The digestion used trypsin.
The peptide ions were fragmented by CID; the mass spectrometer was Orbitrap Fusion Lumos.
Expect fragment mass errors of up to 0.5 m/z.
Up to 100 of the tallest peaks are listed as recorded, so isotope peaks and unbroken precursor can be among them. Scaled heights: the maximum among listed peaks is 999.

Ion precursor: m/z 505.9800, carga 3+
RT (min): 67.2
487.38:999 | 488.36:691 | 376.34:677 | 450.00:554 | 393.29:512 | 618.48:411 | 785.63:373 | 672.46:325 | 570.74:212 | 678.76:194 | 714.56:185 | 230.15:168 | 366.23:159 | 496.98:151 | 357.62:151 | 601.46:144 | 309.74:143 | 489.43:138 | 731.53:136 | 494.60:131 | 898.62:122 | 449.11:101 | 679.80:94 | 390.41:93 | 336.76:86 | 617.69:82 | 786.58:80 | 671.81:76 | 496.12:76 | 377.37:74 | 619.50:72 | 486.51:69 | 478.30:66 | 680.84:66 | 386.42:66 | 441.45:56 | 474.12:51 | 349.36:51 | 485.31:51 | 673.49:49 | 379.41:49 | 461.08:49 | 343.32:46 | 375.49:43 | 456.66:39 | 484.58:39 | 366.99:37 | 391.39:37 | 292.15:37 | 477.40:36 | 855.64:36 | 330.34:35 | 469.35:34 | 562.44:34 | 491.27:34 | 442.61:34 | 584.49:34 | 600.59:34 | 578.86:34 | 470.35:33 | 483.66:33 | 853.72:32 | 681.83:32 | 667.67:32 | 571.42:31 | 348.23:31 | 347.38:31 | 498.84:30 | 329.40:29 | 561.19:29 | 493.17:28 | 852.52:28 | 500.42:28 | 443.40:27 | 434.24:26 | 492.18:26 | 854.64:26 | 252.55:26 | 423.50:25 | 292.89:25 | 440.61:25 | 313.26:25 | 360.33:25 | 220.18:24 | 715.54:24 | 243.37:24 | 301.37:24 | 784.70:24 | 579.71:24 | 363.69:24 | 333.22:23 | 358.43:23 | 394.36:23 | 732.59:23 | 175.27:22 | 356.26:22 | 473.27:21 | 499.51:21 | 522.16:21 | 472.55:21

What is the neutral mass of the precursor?
That works out to 1514.918 Da: (m/z − 1.00728) × 3.

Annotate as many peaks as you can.
- 376.34: y1+ +K(tmt)
- 618.48: y3+ +NQ
- 309.74: y3++
- 731.53: y4+ +L
- 366.23: y4++
- 343.32: b1+ +(tmt)-L
- 672.46: b4+ +SNQ
- 336.76: b4++
- 785.63: b5+ +I
- 393.29: b5++
- 898.62: b6+ +L
- 450.00: b6++
- 570.74: b8++ +NQ
- 601.46: y3-NH3+
- 377.37: y1+ 13C
- 619.50: y3+ 13C
- 673.49: b4+ 13C
- 732.59: y4+ 13C
- 786.58: b5+ 13C

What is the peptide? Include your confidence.
(tmt)-LSNQILNQK(tmt)
P(correct): 99%
Other candidates: none

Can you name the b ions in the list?
b1, b4, b5, b6 and b8.

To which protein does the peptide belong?
Aspartyl/glutamyl-tRNA(Asn/Gln) amidotransferase subunit B (gatB, Q31S19), residues 483 to 491 (shared; other genes: 1).